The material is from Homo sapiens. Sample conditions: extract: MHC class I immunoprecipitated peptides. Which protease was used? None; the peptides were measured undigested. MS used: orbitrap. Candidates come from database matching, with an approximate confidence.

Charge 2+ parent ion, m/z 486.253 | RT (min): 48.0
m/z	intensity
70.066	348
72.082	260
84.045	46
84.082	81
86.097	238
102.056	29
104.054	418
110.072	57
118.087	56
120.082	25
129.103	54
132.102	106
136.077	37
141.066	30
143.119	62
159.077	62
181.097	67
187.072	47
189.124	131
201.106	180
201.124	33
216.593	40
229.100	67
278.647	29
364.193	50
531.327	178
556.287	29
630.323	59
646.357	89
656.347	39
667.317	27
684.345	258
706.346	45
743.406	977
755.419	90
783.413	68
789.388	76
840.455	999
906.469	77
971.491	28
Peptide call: MPPDTAARL, 99%
PTMs: none
Molecular formula: C41H70N12O13S
Bonds covered: 5 of 8
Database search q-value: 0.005
Species: Homo sapiens
Neutral mass: 970.491 Da
Explained peaks:
70.066 → P immonium
86.097 → L/I immonium
104.054 → M immonium
132.102 → y1+
201.106 → a2+
229.100 → b2+
531.327 → y5+
646.357 → y6+
743.406 → y7+
840.455 → y8+